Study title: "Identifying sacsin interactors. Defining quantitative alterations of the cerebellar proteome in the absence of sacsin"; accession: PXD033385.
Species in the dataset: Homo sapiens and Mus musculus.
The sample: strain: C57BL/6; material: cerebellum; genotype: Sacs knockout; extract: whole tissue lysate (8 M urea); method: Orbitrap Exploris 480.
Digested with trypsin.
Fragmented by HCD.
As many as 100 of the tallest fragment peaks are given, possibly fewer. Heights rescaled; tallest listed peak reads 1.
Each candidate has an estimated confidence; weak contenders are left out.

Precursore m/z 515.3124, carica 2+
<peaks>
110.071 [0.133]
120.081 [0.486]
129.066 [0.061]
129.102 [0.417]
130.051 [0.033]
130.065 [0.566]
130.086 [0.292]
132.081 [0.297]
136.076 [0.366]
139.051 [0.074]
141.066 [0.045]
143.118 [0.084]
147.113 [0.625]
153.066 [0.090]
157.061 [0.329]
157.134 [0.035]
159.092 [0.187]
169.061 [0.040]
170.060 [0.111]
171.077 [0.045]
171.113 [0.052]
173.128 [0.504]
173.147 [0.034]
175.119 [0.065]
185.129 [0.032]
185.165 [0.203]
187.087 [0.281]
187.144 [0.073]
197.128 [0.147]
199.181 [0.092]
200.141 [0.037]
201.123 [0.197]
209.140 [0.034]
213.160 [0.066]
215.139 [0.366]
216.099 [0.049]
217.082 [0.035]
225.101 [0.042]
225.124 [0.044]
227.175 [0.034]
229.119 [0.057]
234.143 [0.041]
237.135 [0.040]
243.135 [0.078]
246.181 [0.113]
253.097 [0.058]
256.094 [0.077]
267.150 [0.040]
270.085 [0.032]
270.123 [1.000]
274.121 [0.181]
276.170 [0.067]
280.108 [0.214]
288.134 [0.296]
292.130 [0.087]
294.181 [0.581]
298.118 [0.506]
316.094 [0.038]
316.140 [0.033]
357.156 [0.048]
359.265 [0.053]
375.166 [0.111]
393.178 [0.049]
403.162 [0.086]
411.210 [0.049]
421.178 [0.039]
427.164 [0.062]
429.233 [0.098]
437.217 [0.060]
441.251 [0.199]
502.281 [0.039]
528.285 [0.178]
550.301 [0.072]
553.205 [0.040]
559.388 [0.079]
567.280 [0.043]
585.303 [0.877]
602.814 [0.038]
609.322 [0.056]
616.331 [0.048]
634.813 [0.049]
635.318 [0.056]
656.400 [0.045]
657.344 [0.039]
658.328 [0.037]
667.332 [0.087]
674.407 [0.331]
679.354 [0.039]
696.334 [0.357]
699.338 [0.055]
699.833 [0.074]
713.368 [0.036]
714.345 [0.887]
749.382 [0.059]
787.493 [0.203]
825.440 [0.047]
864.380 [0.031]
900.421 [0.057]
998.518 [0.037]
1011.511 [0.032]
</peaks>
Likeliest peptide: ELIDTVLVK
ID confidence: 90%
Chemical formula: C47H84N10O15
Share of listed intensity explained: 18%
Cleavages seen: 6 of 8
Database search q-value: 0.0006
Order not shown by the fragments: E1-L2, T5-V6
Fragment matches: 129.102 -> y(1)-H2O, 130.086 -> y(1)-NH3, 147.113 -> y(1), 215.139 -> a(2), 225.124 -> b(2)-H2O, 243.135 -> b(2), 246.181 -> y(2), 359.265 -> y(3), 559.388 -> y(5), 656.400 -> y(6)-H2O, 674.407 -> y(6), 787.493 -> y(7)